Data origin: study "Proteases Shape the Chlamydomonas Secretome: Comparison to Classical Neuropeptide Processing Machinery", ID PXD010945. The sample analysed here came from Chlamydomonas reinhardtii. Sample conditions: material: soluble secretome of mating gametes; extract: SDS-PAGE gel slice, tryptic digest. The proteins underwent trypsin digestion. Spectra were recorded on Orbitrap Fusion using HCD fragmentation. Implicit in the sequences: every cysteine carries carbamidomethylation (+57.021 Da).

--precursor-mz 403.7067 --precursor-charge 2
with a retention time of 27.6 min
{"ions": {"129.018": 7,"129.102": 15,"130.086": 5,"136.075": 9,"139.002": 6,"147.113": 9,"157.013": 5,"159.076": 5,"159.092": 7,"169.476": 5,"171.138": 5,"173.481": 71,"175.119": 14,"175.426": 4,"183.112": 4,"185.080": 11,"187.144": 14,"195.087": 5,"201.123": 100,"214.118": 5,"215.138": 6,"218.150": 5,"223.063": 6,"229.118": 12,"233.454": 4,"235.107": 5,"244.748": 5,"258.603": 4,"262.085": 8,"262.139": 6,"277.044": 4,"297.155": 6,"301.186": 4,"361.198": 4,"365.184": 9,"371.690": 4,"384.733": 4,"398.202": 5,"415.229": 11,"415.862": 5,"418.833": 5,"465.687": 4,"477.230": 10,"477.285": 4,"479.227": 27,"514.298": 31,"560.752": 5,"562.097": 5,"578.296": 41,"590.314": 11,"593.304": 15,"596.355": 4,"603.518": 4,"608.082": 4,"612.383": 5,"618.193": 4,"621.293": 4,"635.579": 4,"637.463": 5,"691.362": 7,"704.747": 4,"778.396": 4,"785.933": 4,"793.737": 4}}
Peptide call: DLVNM[+15.9949]AK
Confidence: very strong
Also possible: nothing close
Mods: oxidation on M5
Formula: C33H59N9O12S
Theoretical neutral mass: 805.4004 Da
Precursor error: -1.9 ppm
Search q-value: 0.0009
From protein: rRNA 2'-O-methyltransferase fibrillarin (CHLRE_02g077300v5, A8IA86)
Protein positions: 193-199
Taxon: Chlamydomonas reinhardtii
Order not shown by the fragments: D1-L2
Fragment annotation: 147.113 y(1), 218.150 y(2), 365.184 y(3), 479.227 y(4), 578.296 y(5), 229.118 b(2), 129.102 y(1)-H2O, 130.086 y(1)-NH3, 301.186 y(3)-CH4SO, 415.229 y(4)-CH4SO, 514.298 y(5)-CH4SO, 201.123 a(2)